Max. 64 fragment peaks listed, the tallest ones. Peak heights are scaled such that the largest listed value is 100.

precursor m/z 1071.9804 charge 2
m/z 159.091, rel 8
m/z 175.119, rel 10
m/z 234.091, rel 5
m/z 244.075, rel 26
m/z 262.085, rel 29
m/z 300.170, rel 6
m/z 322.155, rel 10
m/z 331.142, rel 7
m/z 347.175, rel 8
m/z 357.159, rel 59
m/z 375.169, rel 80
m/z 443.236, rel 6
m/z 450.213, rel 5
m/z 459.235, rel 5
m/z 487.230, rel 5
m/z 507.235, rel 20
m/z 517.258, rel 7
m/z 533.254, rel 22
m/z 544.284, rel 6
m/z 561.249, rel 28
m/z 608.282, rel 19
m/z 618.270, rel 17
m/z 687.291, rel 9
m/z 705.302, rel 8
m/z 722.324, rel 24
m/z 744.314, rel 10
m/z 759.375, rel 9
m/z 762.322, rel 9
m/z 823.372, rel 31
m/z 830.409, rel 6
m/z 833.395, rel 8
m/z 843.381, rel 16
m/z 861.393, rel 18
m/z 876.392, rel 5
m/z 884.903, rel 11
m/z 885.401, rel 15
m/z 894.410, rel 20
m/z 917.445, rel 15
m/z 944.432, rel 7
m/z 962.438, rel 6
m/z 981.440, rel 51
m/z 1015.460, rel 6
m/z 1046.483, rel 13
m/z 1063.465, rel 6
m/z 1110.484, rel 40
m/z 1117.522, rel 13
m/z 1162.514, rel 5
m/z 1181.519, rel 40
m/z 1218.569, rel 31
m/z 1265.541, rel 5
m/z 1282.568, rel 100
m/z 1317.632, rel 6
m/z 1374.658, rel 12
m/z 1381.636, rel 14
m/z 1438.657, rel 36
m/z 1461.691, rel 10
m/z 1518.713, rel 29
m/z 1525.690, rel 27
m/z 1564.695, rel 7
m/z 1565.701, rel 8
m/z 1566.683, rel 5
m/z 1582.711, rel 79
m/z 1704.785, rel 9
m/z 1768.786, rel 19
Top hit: C(cam)TLWGSGVTAESATNTGQM(ox)R
Est. probability: 99%
Modifications: carbamidomethylation on C1 and oxidation on M19
Elemental formula: C86H139N27O33S2
Mass error: -0.4 ppm
Share of listed intensity explained: 98%
Precursor neutral mass: 2141.946 Da
Residues whose order the peaks leave open: C1-T2
Interpreted peaks: W immonium 159.091 | y1+ 175.119 | a2+ 234.091 | b2-H2O+ 244.075 | b2+ 262.085 | int LW 300.170 | y2+ 322.155 | int WGS 331.142 | a3+ 347.175 | b3-H2O+ 357.159 | b3+ 375.169 | y4-CH4SO+ 443.236 | y3+ 450.213 | y4+ 507.235 | a4+ 533.254 | y5-CH4SO+ 544.284 | b4+ 561.249 | y5+ 608.282 | b5+ 618.270 | b6-H2O+ 687.291 | b6+ 705.302 | y6+ 722.324 | b7-H2O+ 744.314 | y7-CH4SO+ 759.375 | b7+ 762.322 | y7+ 823.372 | y8-CH4SO+ 830.409 | a8+ 833.395 | b8-H2O+ 843.381 | b8+ 861.393 | y8-H2O+ 876.392 | y17++ 884.903 | y17++ isotope 885.401 | y8+ 894.410 | y9-CH4SO+ 917.445 | b9-H2O+ 944.432 | b9+ 962.438 | y9+ 981.440 | b10-H2O+ 1015.460 | y10-CH4SO+ 1046.483 | precursor-NH3++ 1063.465 | y10+ 1110.484 | y11-CH4SO+ 1117.522 | b11+ 1162.514 | y11+ 1181.519 | y12-CH4SO+ 1218.569 | y12-NH3+ 1265.541 | y12+ 1282.568 | y13-CH4SO+ 1317.632 | y14-CH4SO+ 1374.658 | y13+ 1381.636 | y14+ 1438.657 | y15-CH4SO+ 1461.691 | y16-CH4SO+ 1518.713 | y15+ 1525.690 | y16-H2O+ 1564.695 | y16-H2O+ isotope 1565.701 | y16+ 1582.711 | y17-CH4SO+ 1704.785 | y17+ 1768.786

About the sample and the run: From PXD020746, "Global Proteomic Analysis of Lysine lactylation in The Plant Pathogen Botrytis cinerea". Sample details: organism: Botrytis cinerea; strain: B05.10; material: mycelium; genotype: wild type; medium: YEPD; extract: anti-lactyllysine enriched tryptic peptides. The proteins had been digested by trypsin. Instrument and fragmentation method: Q Exactive HF, HCD.